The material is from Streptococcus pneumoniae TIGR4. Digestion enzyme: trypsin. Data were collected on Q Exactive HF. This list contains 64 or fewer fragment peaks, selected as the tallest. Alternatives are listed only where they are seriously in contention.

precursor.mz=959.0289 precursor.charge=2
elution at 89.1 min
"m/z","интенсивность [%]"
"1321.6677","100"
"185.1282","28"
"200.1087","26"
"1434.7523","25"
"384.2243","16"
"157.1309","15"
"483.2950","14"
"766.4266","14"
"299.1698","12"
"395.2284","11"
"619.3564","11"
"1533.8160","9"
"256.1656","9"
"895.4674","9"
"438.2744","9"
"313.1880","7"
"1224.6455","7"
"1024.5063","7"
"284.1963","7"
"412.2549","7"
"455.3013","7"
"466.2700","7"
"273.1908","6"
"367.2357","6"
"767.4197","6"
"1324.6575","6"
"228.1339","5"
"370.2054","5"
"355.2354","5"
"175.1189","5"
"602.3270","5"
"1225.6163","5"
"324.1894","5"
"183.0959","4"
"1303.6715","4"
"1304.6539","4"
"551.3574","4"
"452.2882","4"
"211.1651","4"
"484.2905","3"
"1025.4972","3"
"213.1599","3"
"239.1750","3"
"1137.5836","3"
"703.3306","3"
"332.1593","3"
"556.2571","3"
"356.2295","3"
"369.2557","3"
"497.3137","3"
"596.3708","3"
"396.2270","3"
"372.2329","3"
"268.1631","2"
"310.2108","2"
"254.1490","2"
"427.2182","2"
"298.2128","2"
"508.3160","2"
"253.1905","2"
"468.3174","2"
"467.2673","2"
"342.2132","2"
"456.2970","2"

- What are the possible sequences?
  ALAQVLPSLEEFPYAIR, probability 0.99

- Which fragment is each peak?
  y1 175.12, y5 619.36, y6 766.43, y7 895.47, y8 1024.51, y9 1137.58, y10 1224.65, y11 1321.67, y12 1434.75, y13 1533.82, y13²⁺ 767.42, b2 185.13, b3 256.17, b4 384.22, b5 483.30, b6 596.37, y3-NH3 342.21, y5-NH3 602.33, y11-H2O 1303.67, y11-NH3 1304.65, b5-NH3 466.27, a2 157.13, a4 356.23, a5 455.30, VL internal 213.16, QV internal 228.13, AQV internal 299.17, VLP internal 310.21, LAQ internal 313.19, PYA internal 332.16, LAQV internal 412.25, PSLE internal 427.22, QVLP internal 438.27, PSLEE internal 556.26, PSLEEF internal 703.33

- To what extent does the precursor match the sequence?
  Computed m/z 959.0277, giving +1.3 ppm error.

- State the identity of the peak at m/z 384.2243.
  Identity of m/z 384.2243: b4 - the first 4 residues (ALAQ), charge 1+.

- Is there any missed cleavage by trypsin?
  None present.

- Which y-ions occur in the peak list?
  y1, y5, y6, y7, y8, y9, y10, y11, y12 and y13.